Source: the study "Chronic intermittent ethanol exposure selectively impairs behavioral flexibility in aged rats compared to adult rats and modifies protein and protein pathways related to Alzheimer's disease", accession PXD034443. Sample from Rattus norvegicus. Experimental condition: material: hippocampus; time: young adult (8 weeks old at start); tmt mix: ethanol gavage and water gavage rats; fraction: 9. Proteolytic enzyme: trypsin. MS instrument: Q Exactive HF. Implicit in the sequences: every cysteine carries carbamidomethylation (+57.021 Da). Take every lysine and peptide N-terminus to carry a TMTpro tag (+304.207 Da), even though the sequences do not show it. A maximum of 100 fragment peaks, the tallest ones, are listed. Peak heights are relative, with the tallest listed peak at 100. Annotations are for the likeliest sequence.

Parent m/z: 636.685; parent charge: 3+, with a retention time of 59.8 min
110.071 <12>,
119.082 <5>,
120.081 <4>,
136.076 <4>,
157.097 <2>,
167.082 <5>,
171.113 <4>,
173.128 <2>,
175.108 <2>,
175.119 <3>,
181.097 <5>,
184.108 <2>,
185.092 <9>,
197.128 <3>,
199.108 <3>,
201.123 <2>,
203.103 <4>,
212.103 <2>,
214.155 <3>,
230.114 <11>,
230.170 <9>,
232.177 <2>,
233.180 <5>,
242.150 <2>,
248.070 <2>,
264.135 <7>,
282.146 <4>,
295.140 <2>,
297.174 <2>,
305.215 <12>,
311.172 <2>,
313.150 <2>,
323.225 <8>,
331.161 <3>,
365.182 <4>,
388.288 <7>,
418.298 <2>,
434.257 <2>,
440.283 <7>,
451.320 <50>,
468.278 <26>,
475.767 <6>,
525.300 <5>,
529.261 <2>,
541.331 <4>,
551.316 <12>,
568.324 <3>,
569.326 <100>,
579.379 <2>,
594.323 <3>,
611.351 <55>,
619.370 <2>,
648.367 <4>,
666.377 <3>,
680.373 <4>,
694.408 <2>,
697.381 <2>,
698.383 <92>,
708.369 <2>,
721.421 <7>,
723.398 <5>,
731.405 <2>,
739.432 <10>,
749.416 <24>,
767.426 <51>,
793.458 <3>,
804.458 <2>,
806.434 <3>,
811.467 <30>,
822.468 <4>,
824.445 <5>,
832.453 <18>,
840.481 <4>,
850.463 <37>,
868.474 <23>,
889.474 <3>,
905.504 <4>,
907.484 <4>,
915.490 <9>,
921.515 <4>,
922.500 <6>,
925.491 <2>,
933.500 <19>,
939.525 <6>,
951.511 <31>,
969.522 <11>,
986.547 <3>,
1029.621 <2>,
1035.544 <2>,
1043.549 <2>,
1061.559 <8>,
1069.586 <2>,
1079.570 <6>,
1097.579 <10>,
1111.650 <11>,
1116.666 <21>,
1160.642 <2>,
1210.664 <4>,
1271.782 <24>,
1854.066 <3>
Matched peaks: 451.320 = y1; 611.351 = y2; 698.383 = y3; 811.467 = y4; 939.525 = y5; 468.278 = b1; 569.326 = b2; 666.377 = b3; 767.426 = b4; 868.474 = b5; 969.522 = b6; 1097.579 = b7; 1210.664 = b8; 594.323 = y2-NH3; 680.373 = y3-H2O; 793.458 = y4-H2O; 921.515 = y5-H2O; 922.500 = y5-NH3; 551.316 = b2-H2O; 648.367 = b3-H2O; 749.416 = b4-H2O; 850.463 = b5-H2O; 951.511 = b6-H2O; 1079.570 = b7-H2O; 440.283 = a1; 541.331 = a2; 739.432 = a4; 840.481 = a5; 1069.586 = a7; 171.113 = internal TP-CO; 173.128 = internal LS-CO; 175.108 = internal TT-CO; 181.097 = internal TP-H2O; 185.092 = internal TT-H2O; 199.108 = internal TP; 201.123 = internal LS; 203.103 = internal TT; 212.103 = internal TQ-H2O; 214.155 = internal QL-CO; 230.114 = internal TQ; 242.150 = internal QL; 248.070 = internal SC; 313.150 = internal TTQ-H2O; 331.161 = internal TTQ; 529.261 = internal PTTTQ; 136.076 = immonium Y; 305.215 = whole tag
Peptide call: YTPTTTQLSCK (confidence 0.99)
Calculated monoisotopic mass: 1907.0319 Da | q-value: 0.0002 | Measured neutral mass: 1907.033 Da | Order taken from the database: none